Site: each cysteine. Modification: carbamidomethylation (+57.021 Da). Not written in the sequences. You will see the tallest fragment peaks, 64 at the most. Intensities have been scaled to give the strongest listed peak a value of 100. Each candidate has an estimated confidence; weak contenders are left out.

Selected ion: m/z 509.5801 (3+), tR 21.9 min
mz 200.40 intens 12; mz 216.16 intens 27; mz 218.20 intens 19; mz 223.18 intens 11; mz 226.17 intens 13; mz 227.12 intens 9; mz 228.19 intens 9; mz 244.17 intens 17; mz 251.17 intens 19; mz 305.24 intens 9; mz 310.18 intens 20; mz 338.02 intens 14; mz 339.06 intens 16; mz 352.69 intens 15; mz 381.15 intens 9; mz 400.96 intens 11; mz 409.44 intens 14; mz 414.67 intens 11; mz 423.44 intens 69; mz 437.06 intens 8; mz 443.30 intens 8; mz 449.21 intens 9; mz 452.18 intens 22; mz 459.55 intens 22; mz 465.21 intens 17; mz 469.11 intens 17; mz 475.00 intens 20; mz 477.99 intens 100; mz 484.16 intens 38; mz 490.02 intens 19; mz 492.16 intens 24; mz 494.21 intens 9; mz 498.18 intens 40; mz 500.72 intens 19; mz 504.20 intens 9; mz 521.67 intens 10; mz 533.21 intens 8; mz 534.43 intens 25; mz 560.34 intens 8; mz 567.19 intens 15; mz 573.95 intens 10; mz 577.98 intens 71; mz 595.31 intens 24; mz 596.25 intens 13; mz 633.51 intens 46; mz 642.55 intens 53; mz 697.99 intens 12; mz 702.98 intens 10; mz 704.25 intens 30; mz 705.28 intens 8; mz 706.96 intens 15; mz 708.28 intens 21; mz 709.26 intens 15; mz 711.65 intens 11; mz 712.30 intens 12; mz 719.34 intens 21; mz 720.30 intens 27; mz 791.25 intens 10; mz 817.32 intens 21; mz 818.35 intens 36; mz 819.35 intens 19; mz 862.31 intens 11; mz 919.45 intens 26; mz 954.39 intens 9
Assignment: NEESIHLHDAYAK
Certainty: 99%
Monoisotopic mass: 1525.7161 Da; Bond coverage: 11 of 12; From protein: GTP cyclohydrolase FolE2 (folE2, P94398); Residues: 282-294; Taxon: Bacillus subtilis; Precursor neutral mass: 1525.718 Da; Order not fixed by the main ion series: A12-K13
Matched peaks: 218.20 (y2), 381.15 (y3), 452.18 (y4), 567.19 (y5), 704.25 (y6), 352.69 (y6^2+), 817.32 (y7), 409.44 (y7^2+), 954.39 (y8), 477.99 (y8^2+), 534.43 (y9^2+), 577.98 (y10^2+), 642.55 (y11^2+), 706.96 (y12^2+), 244.17 (b2), 573.95 (b10^2+), 705.28 (y6 13C)

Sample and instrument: Sample source (organism): Bacillus subtilis subsp. subtilis NCIB 3610 = ATCC 6051 = DSM 10. Recorded for this sample: strain: NCIB 3610; material: pellicle biofilm cells; time: 32 h. For digestion, trypsin was used. Fragmentation | HCD. Expect fragment mass errors of up to 0.5 m/z.